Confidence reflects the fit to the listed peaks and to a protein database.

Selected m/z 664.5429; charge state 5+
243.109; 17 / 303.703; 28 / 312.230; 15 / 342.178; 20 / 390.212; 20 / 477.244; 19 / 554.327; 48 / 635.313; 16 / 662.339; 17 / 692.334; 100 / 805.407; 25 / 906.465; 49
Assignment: VLVNQPDSVGGIGDVYTDALQASLTLGTGSWGK (0.90)
Modifications: none | Molecular formula: C146H232N38O50 | Explained intensity: 81% | Bond coverage: 7 of 32 | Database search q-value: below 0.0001 | From protein: Aldehyde-alcohol dehydrogenase (adhE, A0AAX1K2M4) | Protein positions: 405-437 | Order taken from the database: V1-V3, N4-Q5, P6-L24, T25-L26, T28-G29, W31-K33
Peak assignments: 692.334 = y7, 906.465 = y9, 554.327 = b5, 342.178 = VNQ internal, 390.212 = y3, 477.244 = y4, 243.109 = NQ internal, 635.313 = y6, 312.230 = b3

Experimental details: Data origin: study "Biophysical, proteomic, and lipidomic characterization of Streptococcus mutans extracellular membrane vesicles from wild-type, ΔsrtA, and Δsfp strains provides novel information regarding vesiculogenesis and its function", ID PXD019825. Sample source (organism): Streptococcus mutans serotype C. The sample: material: cytoplasmic membrane; medium: Terleckyj defined medium; genotype: srtA deletion. Digestion of the proteins employed trypsin. Instrument of acquisition: Q Exactive HF.